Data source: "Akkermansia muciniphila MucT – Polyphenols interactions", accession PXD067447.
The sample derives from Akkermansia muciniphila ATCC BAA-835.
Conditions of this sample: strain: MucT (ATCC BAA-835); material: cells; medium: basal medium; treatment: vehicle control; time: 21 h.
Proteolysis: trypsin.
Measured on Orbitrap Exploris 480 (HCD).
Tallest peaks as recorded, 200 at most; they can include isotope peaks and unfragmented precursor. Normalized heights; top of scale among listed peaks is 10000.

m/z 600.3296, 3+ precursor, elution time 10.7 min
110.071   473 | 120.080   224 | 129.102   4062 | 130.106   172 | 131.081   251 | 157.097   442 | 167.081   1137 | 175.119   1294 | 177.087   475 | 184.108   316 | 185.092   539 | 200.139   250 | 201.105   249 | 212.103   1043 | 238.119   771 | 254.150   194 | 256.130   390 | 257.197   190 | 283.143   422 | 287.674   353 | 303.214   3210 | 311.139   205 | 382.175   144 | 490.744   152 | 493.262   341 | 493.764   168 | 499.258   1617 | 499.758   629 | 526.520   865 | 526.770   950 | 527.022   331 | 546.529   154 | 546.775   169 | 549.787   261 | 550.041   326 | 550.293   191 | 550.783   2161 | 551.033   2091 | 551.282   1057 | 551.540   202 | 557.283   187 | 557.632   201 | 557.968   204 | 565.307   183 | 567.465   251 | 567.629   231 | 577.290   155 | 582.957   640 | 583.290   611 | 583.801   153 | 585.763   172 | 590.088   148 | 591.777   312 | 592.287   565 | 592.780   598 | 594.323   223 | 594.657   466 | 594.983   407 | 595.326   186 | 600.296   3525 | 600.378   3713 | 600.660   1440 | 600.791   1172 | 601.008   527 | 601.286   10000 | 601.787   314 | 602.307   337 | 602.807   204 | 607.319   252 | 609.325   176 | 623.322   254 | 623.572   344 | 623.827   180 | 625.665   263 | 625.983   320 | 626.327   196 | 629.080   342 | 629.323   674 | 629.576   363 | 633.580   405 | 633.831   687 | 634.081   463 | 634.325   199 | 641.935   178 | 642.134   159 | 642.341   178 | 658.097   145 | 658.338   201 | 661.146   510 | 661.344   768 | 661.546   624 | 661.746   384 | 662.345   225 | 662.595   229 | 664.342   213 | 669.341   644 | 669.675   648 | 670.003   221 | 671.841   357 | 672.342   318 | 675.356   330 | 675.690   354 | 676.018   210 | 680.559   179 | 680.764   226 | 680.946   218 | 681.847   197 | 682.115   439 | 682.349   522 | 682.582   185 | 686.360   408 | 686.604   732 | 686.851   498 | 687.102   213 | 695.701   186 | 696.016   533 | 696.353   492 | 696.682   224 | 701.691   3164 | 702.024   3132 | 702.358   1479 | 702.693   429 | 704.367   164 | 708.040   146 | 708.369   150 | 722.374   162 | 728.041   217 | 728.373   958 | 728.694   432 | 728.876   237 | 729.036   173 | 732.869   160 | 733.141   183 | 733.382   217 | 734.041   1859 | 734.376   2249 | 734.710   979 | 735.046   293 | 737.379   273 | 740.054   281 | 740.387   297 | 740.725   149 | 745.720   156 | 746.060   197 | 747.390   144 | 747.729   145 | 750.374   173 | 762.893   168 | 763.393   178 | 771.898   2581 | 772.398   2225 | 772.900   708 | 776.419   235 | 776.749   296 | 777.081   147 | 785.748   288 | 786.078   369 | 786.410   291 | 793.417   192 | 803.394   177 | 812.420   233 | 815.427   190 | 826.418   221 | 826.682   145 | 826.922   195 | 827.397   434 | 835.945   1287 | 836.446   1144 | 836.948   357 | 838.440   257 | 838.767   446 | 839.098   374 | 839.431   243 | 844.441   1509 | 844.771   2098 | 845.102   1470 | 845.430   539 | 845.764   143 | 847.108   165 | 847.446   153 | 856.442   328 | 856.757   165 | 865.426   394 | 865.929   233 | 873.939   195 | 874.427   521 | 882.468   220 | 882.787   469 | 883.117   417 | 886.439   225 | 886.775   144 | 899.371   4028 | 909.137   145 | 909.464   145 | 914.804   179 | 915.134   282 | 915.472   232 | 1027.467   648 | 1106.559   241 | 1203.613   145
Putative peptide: KKSIELDRTVGPNGER
Probability correct: 0.99
Chemical formula: C75H131N25O26 | Calculated monoisotopic mass: 1797.9697 Da | Mass error: -1.5 ppm | Share of listed intensity explained: 18% | Backbone bonds with an ion: 9 of 15 | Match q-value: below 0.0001 | Protein match: Type II and III secretion system protein (Amuc_1098, B2UR39) | Organism: Akkermansia muciniphila | Measured neutral mass: 1797.967 Da
Assigned peaks: b2^2+ (129.102) | y14^2+ (771.898) | y14^2+ M+1 (772.398) | y10^2+ (550.783) | y1 (175.119) | y15^2+ (835.945) | y15^2+ M+1 (836.446) | y10^2+ M+1 (551.282) | y7 (728.373) | y4^2+ (238.119) | y14^2+ M+2 (772.900) | precursor-NH3^3+ (594.657) | y15^2+ M+2 (836.948) | y12^2+ (671.841) | y9^2+ (493.262) | y12^2+ M+1 (672.342) | y11^2+ (607.319) | precursor-H2O^3+ (594.323) | y15^3+ M+1 (557.968) | y15^3+ (557.632) | VGP internal (254.150) | b2 (257.197) | y14-NH3^2+ (763.393) | y9^2+ M+1 (493.764) | y14-H2O^2+ (762.893)